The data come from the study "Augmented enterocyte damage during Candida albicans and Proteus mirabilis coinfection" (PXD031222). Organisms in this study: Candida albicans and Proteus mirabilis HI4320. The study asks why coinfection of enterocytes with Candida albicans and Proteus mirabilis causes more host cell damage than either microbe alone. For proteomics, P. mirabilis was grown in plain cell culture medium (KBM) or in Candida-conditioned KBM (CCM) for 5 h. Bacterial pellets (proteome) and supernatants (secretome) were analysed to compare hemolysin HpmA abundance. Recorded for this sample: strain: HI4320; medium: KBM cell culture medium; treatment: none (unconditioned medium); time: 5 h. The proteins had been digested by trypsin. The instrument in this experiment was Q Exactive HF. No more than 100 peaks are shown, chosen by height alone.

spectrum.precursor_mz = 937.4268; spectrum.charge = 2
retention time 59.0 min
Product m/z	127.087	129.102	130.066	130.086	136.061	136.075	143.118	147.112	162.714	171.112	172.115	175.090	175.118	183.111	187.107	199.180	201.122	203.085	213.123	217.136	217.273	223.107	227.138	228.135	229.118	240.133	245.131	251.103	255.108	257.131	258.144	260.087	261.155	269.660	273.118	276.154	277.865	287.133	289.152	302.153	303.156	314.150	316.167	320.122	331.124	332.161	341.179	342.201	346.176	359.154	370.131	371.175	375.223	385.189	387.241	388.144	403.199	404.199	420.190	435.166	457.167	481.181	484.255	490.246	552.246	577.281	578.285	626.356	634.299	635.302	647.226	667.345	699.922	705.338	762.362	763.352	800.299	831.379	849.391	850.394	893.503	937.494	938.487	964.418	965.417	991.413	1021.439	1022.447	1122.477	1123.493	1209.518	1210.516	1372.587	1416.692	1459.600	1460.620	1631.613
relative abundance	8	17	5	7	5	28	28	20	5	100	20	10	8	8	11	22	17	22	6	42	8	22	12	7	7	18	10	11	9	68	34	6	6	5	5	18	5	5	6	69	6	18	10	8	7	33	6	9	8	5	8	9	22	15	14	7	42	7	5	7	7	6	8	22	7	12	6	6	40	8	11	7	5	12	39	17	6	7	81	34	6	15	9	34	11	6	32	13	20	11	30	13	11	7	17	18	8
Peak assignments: 147.112 -> y_1 +K, 276.154 -> y_2 +E, 375.223 -> y_3 +V, 490.246 -> y_4 +D, 577.281 -> y_5 +S, 634.299 -> y_6 +G, 705.338 -> y_7 +A, 762.362 -> y_8 +G, 849.391 -> y_9 +S, 964.418 -> y_10 +N(deam), 1021.439 -> y_11 +G, 1122.477 -> y_12 +T, 1209.518 -> y_13 +S, 1372.587 -> y_14 +Y, 1459.600 -> y_15 +S, 171.112 -> b_2 +VA, 302.153 -> b_3 +M, 129.102 -> y_1-H2O, 130.086 -> y_1-NH3, 258.144 -> y_2-H2O, 831.379 -> y_9-H2O, 484.255 -> b_5-H2O, 143.118 -> a_2, 175.090 -> int. AM-CO, 183.111 -> int. IS-H2O, 201.122 -> int. IS, 203.085 -> int. AM, 217.136 -> int. MI-CO, 223.107 -> int. SY-CO, 229.118 -> int. VE, 245.131 -> int. MI, 251.103 -> int. SY, 260.087 -> int. GN(deam)S, 273.118 -> int. SGAG, 314.150 -> int. MIS-H2O, 316.167 -> int. AMI, 331.124 -> int. N(deam)SGA, 332.161 -> int. MIS, 359.154 -> int. GSDV, 403.199 -> int. AMIS, 136.075 -> immonium Y, 172.115 -> b_2 isotope, 303.156 -> b_3 isotope, 404.199 -> int. AMIS isotope, 578.285 -> y_5 isotope, 635.302 -> y_6 isotope, 850.394 -> y_9 isotope, 965.417 -> y_10 isotope, 1022.447 -> y_11 isotope, 1210.516 -> y_13 isotope
Possible sequences:
  VAMISYSTGN(deam)SGAGSDVEK (secure, 99%)
Modifications: deamidation on N10
Elemental formula: C77H124N20O32S
Calculated monoisotopic mass: 1872.8411 Da
Backbone bonds with an ion: 17 of 18
Observed mass: 1872.839 Da